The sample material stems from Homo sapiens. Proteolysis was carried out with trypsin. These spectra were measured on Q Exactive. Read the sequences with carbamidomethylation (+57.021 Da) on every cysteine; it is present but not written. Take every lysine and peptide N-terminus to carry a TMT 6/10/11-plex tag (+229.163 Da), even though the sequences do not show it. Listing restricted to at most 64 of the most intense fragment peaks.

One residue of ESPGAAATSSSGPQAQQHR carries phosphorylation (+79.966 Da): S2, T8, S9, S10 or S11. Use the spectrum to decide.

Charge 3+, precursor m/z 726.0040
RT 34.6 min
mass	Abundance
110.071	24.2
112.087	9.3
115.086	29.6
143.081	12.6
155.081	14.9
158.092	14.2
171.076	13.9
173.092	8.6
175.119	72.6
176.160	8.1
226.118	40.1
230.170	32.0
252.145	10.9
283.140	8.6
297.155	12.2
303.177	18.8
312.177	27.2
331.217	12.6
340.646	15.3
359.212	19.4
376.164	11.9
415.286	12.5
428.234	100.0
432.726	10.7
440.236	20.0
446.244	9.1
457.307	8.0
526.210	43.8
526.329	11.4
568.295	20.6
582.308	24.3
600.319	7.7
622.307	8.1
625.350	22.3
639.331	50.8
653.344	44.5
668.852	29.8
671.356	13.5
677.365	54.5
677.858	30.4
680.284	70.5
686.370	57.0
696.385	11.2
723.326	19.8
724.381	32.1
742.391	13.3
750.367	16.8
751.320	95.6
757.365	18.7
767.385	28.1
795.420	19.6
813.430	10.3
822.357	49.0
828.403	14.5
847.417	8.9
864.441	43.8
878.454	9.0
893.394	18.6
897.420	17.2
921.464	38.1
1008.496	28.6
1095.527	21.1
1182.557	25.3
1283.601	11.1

Ion evidence (b4 at 680.284, b5 at 751.320 and b6 at 822.357) fits S2, not T8. When tested against b4 at 680.284, b5 at 751.320 and b6 at 822.357, the placement at S2 holds and the placement at S9 does not. b4 at 680.284, b5 at 751.320 and b6 at 822.357 will fit S2 but will not fit S10. The modification is located at S2, i.e. ES[+79.9663]PGAAATSSSGPQAQQHR.

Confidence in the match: 99%
Matched peaks: b2-H3PO4 = 428.234; b5 = 751.320; y1 = 175.119; b4 = 680.284; y5 = 639.331; b6 = 822.357; b5-H3PO4 = 653.344; y7 = 864.441; b2 = 526.210; PQ internal = 226.118; y8 = 921.464; b6-H3PO4 = 724.381; cleaved tag = 230.170; AA-CO internal = 115.086; y9 = 1008.496; y6 = 767.385; y2 = 312.177; y11 = 1182.557; b4-H3PO4 = 582.308; immonium H = 110.071; y10 = 1095.527; y4 = 568.295; y3 = 440.236; a5 = 723.326; b7-H3PO4 = 795.420; b1 = 359.212; b7 = 893.394; y6-NH3 = 750.367; PG internal = 155.081; y1-NH3 = 158.092; AA internal = 143.081; a1 = 331.217; PQA internal = 297.155; y12 = 1283.601; y7++ = 432.726; immonium R-NH3 = 112.087; y7-NH3 = 847.417; AT internal = 173.092; GPQ internal = 283.140; y5-NH3 = 622.307